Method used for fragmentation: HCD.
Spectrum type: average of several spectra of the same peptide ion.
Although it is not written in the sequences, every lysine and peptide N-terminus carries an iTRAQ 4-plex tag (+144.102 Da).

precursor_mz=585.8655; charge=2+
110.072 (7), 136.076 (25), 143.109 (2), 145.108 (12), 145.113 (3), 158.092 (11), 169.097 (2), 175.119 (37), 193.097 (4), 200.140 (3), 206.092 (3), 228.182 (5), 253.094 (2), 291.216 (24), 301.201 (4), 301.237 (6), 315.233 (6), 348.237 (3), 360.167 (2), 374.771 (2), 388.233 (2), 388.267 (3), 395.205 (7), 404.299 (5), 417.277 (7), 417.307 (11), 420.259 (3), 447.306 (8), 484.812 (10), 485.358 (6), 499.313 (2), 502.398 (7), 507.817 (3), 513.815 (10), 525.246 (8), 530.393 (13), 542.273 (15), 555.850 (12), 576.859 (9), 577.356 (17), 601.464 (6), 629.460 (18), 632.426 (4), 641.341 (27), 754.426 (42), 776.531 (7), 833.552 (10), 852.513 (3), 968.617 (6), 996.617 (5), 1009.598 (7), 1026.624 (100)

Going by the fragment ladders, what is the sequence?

Precursor: m/z 585.8655; charge: 2+; neutral mass: 1169.716 Da.

Take water plus a proton (19.018) as the start and read the y series from the C-terminus:
y1 175.119: +156.101 = R
y3 395.205: +220.086 = a mass that would fit G + Y
y4 542.273: +147.068 = F
y5 641.341: +99.068 = V
y6 754.426: +113.085 = L/I
From the final y ion to the full peptide (MH+): 416.30 = K(+144.10) with the terminal +144.10

b ladder as read from the N-terminus, with a proton (1.007) as the base:
b1 417.307: +416.300 = K(+144.10) with the terminal +144.10
b2 530.393: +113.086 = L/I
b3 629.460: +99.067 = V
b4 776.531: +147.071 = F
b5 833.552: +57.021 = G
b6 996.617: +163.065 = Y
Final b -> MH+ less water: 156.10 = R

It matches KLVFGYR, which is 1169.716 Da by calculation. The steps do not tell L from I, so the letters chosen there are not shown by the ladders.

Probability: 0.99
Matched peaks:
y6 754.426
y1 175.119
y5 641.341
immonium Y 136.076
b3 629.460
precursor-NH3++ 577.356
y4 542.273
b2 530.393
tag ion 145.108
y1-NH3 158.092
b1 417.307
b5 833.552
precursor-H2O++ 576.859
y4-NH3 525.246
y3 395.205
b4 776.531
b5++ 417.277
a2 502.398
a3 601.464
a6 968.617
b6 996.617